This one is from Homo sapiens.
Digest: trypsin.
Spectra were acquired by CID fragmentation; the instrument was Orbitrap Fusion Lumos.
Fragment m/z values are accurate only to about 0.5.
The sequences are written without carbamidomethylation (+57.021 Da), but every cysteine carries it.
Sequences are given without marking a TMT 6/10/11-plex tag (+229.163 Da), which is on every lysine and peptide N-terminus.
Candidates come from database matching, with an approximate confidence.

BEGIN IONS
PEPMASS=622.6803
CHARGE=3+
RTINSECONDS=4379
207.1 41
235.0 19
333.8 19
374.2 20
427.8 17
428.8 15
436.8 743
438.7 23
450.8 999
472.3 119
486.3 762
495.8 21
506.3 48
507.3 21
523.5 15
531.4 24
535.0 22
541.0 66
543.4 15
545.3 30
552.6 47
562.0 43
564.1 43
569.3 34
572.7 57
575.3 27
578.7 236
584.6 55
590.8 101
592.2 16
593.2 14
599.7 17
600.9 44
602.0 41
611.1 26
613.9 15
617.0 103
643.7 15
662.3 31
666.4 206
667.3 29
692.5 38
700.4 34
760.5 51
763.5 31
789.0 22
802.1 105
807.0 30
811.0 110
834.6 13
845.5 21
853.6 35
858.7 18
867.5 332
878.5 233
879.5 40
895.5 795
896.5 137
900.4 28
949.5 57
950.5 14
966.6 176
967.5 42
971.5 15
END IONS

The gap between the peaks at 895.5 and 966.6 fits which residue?
gap=71.1; residue=alanine (A); residue mass=71.0

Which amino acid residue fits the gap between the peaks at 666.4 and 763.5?
The observed gap, 97.1, agrees with the residue mass of proline (P), 97.1.

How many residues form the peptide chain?
A total of 14 residues.

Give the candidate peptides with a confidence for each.
YICPHAPVRPVTLN
Probability: 99%

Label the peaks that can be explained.
895.5 y8, 966.6 y9, 552.6 y10^2+, 600.9 y11^2+, 506.3 b2, 666.4 b3, 763.5 b4, 900.4 b5, 450.8 b5^2+, 486.3 b6^2+, 584.6 b8^2+, 662.3 b9^2+, 760.5 b11^2+, 811.0 b12^2+, 867.5 b13^2+, 578.7 b13^3+, 878.5 y8-NH3, 802.1 b12-H2O^2+, 617.0 parent-H2O^3+, 507.3 b2 isotope, 667.3 b3 isotope, 879.5 y8-NH3 isotope, 896.5 y8 isotope, 967.5 y9 isotope

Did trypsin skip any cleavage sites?
No missed sites.